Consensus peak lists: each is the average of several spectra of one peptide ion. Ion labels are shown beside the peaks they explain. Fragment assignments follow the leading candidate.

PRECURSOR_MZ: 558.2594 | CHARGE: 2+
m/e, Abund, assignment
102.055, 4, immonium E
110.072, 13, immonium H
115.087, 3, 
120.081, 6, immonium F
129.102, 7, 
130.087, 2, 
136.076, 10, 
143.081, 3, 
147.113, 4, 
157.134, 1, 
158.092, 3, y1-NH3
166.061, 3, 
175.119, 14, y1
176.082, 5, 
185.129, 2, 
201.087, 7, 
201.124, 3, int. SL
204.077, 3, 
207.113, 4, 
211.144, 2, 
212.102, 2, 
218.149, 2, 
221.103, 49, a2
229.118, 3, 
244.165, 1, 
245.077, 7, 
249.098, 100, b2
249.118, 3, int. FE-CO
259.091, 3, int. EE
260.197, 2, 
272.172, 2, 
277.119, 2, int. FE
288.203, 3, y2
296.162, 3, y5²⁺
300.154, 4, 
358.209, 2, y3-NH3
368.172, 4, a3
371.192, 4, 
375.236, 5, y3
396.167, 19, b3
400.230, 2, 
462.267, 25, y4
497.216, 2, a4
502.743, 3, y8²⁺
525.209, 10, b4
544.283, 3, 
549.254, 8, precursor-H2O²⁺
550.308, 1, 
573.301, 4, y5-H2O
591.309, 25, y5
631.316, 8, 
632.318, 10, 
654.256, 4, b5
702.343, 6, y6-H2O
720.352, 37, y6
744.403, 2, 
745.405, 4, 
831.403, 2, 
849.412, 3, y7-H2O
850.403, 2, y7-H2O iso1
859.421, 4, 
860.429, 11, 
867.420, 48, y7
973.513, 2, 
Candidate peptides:
- Q[Gln->pyro-Glu]HFEESSLR, probability 99%
Elemental formula: C48H70N14O17 | Matched intensity: 76% | Protein's organism: Escherichia coli

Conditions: The sample derives from Escherichia coli. Fragmentation by HCD.